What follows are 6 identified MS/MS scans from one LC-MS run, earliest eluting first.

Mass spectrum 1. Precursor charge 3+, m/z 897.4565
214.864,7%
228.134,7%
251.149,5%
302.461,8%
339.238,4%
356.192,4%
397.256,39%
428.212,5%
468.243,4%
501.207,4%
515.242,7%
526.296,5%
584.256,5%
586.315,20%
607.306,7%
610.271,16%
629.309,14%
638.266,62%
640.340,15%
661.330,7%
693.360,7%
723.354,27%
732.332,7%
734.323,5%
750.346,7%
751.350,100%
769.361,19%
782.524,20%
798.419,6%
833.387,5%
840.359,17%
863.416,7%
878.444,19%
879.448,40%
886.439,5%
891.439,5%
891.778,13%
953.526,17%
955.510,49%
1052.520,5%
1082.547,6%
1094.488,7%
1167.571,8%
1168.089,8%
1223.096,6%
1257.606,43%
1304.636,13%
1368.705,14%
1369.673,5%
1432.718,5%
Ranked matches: {"LNQGNGNAHSTPIKPSSGSQQPVNEK as its M+1 isotope": 0.90}
Modified residues: none
Fragment ions:
| m/z | ion |
|---|---|
| 228.134 | b2 |
| 339.238 | PIK internal |
| 356.192 | b3 |
| 586.315 | y5 |
| 629.309 | y12^2+ |
| 693.360 | y13^2+ |
| 751.350 | b8-H2O |
| 769.361 | b8 |
| 798.419 | y15^2+ |
| 891.439 | precursor-NH3^3+ |
| 891.778 | precursor-NH3^3+ 13C |
| 1052.520 | b21^2+ |
| 1094.488 | b11 |
| 1167.571 | y23^2+ |
| 1223.096 | y24-NH3^2+ |
| 1257.606 | y12 |
| 1304.636 | b13 |
| 1432.718 | b14 |

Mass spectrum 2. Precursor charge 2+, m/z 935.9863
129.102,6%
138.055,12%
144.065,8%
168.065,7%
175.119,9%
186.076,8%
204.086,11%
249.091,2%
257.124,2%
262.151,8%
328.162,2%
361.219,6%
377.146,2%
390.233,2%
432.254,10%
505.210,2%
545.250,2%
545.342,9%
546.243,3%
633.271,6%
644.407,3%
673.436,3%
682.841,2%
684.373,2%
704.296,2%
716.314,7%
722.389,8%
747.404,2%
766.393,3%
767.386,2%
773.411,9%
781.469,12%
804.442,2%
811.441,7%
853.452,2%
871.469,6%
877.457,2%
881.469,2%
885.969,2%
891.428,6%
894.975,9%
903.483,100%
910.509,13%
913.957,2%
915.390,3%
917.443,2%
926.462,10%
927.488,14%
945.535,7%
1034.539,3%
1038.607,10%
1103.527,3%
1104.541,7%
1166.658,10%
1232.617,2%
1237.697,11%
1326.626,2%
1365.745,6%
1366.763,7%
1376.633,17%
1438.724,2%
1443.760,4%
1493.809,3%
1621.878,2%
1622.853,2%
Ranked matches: {"TM(ox)GAQQAQKEHVLAVSR as its M+1 isotope": 0.99}
Modified residues: oxidation on M2
Fragment ions:
| m/z | ion |
|---|---|
| 175.119 | y1 |
| 249.091 | b2 |
| 257.124 | GAQ internal |
| 262.151 | y2 |
| 328.162 | AQQ internal |
| 361.219 | y3 |
| 377.146 | b4 |
| 432.254 | y4 |
| 505.210 | b5 |
| 545.250 | b10^2+ |
| 545.342 | y5 |
| 633.271 | b6 |
| 644.407 | y6 |
| 704.296 | b7 |
| 747.404 | y13^2+ |
| 781.469 | y7 |
| 811.441 | y15^2+ |
| 903.483 | precursor-CH4SO^2+ |
| 910.509 | y8 |
| 926.462 | precursor-H2O^2+ |
| 1038.607 | y9 |
| 1166.658 | y10 |
| 1237.697 | y11 |
| 1365.745 | y12 |
| 1438.724 | b13 |
| 1493.809 | y13 |
| 1621.878 | y15 |

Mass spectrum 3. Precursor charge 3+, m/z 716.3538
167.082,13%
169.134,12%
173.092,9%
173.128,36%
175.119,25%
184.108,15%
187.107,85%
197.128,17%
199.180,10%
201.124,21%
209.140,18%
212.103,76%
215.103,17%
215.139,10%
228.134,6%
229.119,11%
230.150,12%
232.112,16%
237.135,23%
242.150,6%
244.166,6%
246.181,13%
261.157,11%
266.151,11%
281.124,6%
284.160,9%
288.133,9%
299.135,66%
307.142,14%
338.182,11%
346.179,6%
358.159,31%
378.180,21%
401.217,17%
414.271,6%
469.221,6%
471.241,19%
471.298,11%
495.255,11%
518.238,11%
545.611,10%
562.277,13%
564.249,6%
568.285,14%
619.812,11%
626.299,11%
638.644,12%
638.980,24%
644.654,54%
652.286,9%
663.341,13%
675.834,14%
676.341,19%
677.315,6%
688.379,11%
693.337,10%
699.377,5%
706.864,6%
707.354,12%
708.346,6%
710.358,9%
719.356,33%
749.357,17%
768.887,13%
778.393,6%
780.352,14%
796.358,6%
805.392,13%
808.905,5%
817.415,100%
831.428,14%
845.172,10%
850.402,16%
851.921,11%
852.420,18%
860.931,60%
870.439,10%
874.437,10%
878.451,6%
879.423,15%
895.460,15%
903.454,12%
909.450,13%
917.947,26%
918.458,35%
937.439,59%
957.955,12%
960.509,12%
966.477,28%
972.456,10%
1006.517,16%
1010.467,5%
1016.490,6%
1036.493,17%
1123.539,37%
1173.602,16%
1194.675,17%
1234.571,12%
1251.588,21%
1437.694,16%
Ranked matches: {"DVPNSPVSVQSVSTGKADAC(cam)K as its M+1 isotope": 0.99}
Modified residues: carbamidomethylation on C20
Fragment ions:
| m/z | ion |
|---|---|
| 169.134 | VP-CO internal |
| 184.108 | PN-CO internal |
| 187.107 | a2 |
| 197.128 | VP internal |
| 212.103 | PN internal |
| 215.103 | b2 |
| 228.134 | VQ internal |
| 281.124 | PNS-H2O internal |
| 284.160 | a3 |
| 299.135 | PNS internal |
| 307.142 | y2 |
| 378.180 | y3 |
| 469.221 | y9^2+ |
| 495.255 | PNSPV internal |
| 562.277 | y11^2+ |
| 564.249 | y5 |
| 626.299 | y12^2+ |
| 644.654 | y19^3+ |
| 675.834 | y13^2+ |
| 676.341 | y13^2+ 13C |
| 710.358 | precursor-NH3^3+ |
| 719.356 | y14^2+ |
| 749.357 | y7 |
| 768.887 | y15^2+ |
| 808.905 | y16-NH3^2+ |
| 817.415 | y16^2+ |
| 850.402 | y8 |
| 851.921 | y17-H2O^2+ |
| 852.420 | y17-NH3^2+ |
| 860.931 | y17^2+ |
| 895.460 | b9 |
| 909.450 | y18-NH3^2+ |
| 917.947 | y18^2+ |
| 937.439 | y9 |
| 957.955 | y19-NH3^2+ |
| 966.477 | y19^2+ |
| 1036.493 | y10 |
| 1123.539 | y11 |
| 1234.571 | y12-NH3 |
| 1251.588 | y12 |
| 1437.694 | y14 |

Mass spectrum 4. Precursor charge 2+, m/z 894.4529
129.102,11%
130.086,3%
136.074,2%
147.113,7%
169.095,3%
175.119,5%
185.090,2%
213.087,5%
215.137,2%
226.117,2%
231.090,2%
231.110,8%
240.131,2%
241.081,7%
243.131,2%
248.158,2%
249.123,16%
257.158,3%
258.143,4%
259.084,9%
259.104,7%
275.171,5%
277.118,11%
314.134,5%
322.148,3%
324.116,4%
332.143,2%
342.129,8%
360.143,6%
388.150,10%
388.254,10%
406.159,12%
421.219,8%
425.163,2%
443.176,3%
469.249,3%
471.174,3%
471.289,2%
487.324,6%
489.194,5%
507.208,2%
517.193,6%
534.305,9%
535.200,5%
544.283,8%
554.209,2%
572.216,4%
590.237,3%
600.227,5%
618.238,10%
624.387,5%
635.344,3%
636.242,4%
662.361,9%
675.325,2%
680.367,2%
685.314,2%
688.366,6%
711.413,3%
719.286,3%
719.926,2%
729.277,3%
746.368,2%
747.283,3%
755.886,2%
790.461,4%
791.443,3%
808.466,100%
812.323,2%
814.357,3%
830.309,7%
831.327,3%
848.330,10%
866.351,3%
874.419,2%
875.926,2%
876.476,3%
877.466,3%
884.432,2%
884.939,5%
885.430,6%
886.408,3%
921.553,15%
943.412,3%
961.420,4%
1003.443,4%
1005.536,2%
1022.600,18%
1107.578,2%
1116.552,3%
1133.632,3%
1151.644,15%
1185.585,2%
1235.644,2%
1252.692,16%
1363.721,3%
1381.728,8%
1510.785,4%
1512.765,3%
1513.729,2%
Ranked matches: {"EFEETETIPSHVLQK as its M+1 isotope": 0.99}
Modified residues: none
Fragment ions:
| m/z | ion |
|---|---|
| 129.102 | y1-H2O |
| 130.086 | y1-NH3 |
| 147.113 | y1 |
| 215.137 | TI internal |
| 249.123 | a2 |
| 257.158 | y2-H2O |
| 258.143 | y2-NH3 |
| 259.104 | b2-H2O |
| 275.171 | y2 |
| 277.118 | b2 |
| 314.134 | TET-H2O internal |
| 332.143 | TET internal |
| 388.150 | b3-H2O |
| 388.254 | y3 |
| 406.159 | b3 |
| 421.219 | PSHV internal |
| 487.324 | y4 |
| 507.208 | a4 |
| 517.193 | b4-H2O |
| 534.305 | PSHVL internal |
| 535.200 | b4 |
| 618.238 | b5-H2O |
| 624.387 | y5 |
| 636.242 | b5 |
| 662.361 | PSHVLQ internal |
| 711.413 | y6 |
| 747.283 | b6-H2O |
| 755.886 | y13^2+ |
| 790.461 | y7-H2O |
| 791.443 | y7-NH3 |
| 808.466 | y7 |
| 848.330 | b7-H2O |
| 866.351 | b7 |
| 884.939 | precursor-H2O^2+ |
| 885.430 | precursor-NH3^2+ |
| 921.553 | y8 |
| 961.420 | b8-H2O |
| 1022.600 | y9 |
| 1133.632 | y10-H2O |
| 1151.644 | y10 |
| 1235.644 | y11-NH3 |
| 1252.692 | y11 |
| 1363.721 | y12-H2O |
| 1381.728 | y12 |
| 1510.785 | y13 |

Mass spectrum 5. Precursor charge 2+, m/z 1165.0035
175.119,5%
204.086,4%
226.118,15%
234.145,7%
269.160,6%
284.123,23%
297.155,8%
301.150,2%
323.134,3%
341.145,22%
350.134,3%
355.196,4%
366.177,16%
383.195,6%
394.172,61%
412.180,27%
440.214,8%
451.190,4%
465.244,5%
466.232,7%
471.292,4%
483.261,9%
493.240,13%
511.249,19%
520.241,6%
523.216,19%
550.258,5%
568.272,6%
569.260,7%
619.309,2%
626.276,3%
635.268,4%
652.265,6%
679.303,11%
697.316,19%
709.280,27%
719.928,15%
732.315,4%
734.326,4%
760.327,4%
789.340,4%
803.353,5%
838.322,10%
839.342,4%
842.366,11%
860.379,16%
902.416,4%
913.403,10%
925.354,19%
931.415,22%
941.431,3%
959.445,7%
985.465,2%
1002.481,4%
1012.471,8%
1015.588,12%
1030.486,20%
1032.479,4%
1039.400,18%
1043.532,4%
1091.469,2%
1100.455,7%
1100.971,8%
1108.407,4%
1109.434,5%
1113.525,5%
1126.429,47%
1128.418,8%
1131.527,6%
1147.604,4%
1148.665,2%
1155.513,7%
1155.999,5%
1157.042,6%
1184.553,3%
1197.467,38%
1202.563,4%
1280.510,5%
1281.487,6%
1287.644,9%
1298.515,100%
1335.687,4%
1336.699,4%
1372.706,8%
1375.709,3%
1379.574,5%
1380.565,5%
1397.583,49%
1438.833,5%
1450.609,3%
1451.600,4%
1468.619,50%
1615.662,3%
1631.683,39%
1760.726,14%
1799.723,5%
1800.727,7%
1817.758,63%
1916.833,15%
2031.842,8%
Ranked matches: {"AGPADVGEYAVTASNSEGEEC(cam)SK as its M+1 isotope": 0.99}
Modified residues: carbamidomethylation on C21
Fragment ions:
| m/z | ion |
|---|---|
| 226.118 | b3 |
| 234.145 | y2 |
| 269.160 | a4 |
| 284.123 | PAD internal |
| 297.155 | b4 |
| 341.145 | GPAD internal |
| 350.134 | GEY internal |
| 383.195 | PADV internal |
| 394.172 | y3 |
| 412.180 | b5 |
| 440.214 | PADVG internal |
| 493.240 | b6-H2O |
| 511.249 | b6 |
| 523.216 | y4 |
| 550.258 | b7-H2O |
| 568.272 | b7 |
| 569.260 | PADVGE internal |
| 652.265 | y5 |
| 679.303 | b8-H2O |
| 697.316 | b8 |
| 709.280 | y6 |
| 838.322 | y7 |
| 842.366 | b9-H2O |
| 860.379 | b9 |
| 913.403 | b10-H2O |
| 925.354 | y8 |
| 931.415 | b10 |
| 1002.481 | a11 |
| 1012.471 | b11-H2O |
| 1030.486 | b11 |
| 1039.400 | y9 |
| 1091.469 | y21-H2O^2+ |
| 1108.407 | y10-H2O |
| 1113.525 | b12-H2O |
| 1126.429 | y10 |
| 1131.527 | b12 |
| 1155.999 | precursor-NH3^2+ |
| 1184.553 | b13-H2O |
| 1197.467 | y11 |
| 1202.563 | b13 |
| 1280.510 | y12-H2O |
| 1281.487 | y12-NH3 |
| 1298.515 | y12 |
| 1379.574 | y13-H2O |
| 1380.565 | y13-NH3 |
| 1397.583 | y13 |
| 1450.609 | y14-H2O |
| 1451.600 | y14-NH3 |
| 1468.619 | y14 |
| 1631.683 | y15 |
| 1760.726 | y16 |
| 1799.723 | y17-H2O |
| 1800.727 | y17-NH3 |
| 1817.758 | y17 |
| 1916.833 | y18 |
| 2031.842 | y19 |

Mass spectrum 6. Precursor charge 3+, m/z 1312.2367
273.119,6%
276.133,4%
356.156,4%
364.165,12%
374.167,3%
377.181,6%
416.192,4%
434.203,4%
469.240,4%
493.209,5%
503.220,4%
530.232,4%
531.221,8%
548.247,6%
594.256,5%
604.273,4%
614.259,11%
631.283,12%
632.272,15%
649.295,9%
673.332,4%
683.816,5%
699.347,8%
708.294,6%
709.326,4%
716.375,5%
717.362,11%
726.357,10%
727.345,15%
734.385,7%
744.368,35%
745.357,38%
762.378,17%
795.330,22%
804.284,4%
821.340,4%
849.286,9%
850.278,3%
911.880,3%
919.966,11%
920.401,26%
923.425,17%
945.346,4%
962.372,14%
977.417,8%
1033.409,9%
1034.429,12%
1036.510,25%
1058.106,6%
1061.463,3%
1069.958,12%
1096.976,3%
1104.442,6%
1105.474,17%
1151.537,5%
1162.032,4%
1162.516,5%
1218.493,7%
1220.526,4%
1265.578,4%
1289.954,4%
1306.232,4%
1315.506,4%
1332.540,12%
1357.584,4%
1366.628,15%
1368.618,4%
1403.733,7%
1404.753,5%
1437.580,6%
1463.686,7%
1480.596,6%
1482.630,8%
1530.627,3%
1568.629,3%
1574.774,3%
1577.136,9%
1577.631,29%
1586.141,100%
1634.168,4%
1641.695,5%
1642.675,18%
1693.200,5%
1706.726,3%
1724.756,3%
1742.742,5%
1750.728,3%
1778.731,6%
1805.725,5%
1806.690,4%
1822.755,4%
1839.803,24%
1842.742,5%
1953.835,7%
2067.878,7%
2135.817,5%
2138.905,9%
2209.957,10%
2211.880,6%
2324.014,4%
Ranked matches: {"AGFTGNTLPNSC(cam)C(cam)TEIAANNPTC(cam)DTNDIKSNTEGC(cam)K as its M+2 isotope": 0.99}
Modified residues: carbamidomethylation on C12, carbamidomethylation on C13, carbamidomethylation on C23 and carbamidomethylation on C35
Fragment ions:
| m/z | ion |
|---|---|
| 273.119 | TGN internal |
| 276.133 | b3 |
| 364.165 | y3 |
| 374.167 | TGNT internal |
| 377.181 | b4 |
| 416.192 | b5-H2O |
| 434.203 | b5 |
| 493.209 | y4 |
| 530.232 | b6-H2O |
| 531.221 | b6-NH3 |
| 548.247 | b6 |
| 594.256 | y5 |
| 631.283 | b7-H2O |
| 632.272 | b7-NH3 |
| 649.295 | b7 |
| 683.816 | y12^2+ |
| 708.294 | y6 |
| 734.385 | a8 |
| 744.368 | b8-H2O |
| 745.357 | b8-NH3 |
| 762.378 | b8 |
| 795.330 | y7 |
| 821.340 | y14^2+ |
| 911.880 | y16-NH3^2+ |
| 920.401 | y16^2+ |
| 923.425 | y8 |
| 977.417 | y17^2+ |
| 1034.429 | y18^2+ |
| 1036.510 | y9 |
| 1069.958 | y19^2+ |
| 1096.976 | y20-NH3^2+ |
| 1105.474 | y20^2+ |
| 1151.537 | y10 |
| 1162.032 | y21^2+ |
| 1220.526 | b12 |
| 1265.578 | y11 |
| 1366.628 | y12 |
| 1480.596 | y26^2+ |
| 1577.136 | y28-H2O^2+ |
| 1577.631 | y28-NH3^2+ |
| 1586.141 | y28^2+ |
| 1634.168 | y29-NH3^2+ |
| 1641.695 | y14 |
| 1706.726 | b16-NH3 |
| 1742.742 | y15 |
| 1822.755 | y16-NH3 |
| 1839.803 | y16 |
| 1953.835 | y17 |
| 2067.878 | y18 |
| 2138.905 | y19 |
| 2209.957 | y20 |

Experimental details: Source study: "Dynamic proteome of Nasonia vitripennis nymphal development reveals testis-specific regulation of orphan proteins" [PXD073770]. Organism(s): Nasonia vitripennis. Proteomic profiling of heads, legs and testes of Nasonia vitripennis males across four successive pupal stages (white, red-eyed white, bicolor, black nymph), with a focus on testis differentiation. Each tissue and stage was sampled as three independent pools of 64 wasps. Enzyme used for proteolysis: trypsin. Instrument: Q Exactive HF.